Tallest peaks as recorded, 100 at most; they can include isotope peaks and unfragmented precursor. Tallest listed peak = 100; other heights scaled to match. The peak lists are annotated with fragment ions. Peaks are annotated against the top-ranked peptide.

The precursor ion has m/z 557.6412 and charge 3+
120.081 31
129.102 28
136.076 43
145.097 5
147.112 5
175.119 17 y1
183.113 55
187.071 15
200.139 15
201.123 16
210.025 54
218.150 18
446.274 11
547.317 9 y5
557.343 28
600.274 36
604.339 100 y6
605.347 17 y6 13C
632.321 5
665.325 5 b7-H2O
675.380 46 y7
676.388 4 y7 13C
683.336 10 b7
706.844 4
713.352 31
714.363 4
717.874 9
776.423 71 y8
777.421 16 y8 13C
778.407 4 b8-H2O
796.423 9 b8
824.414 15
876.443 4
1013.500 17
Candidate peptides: {"GPQEAISLVTAGSTLAR": "90%"}
Precursor error: +1.1 ppm; Backbone bonds with an ion: 7 of 16; Protein match: Enoyl-CoA hydratase/isomerase family protein (PP_1845, Q88LT2); Protein positions: 69-85; Observed mass: 1669.902 Da; Residues the ladder does not order: G1-S7, S13-A16

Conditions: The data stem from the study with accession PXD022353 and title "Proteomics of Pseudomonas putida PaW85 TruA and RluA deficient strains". The specimen is from Pseudomonas putida KT2440. Sample details: strain: PaW85 (KT2440 isogenic); material: whole cells; genotype: wild type; medium: M9 glucose + casamino acids; time: mid-log phase. Protease for the digest: trypsin. What were the spectra measured on? LTQ Orbitrap XL.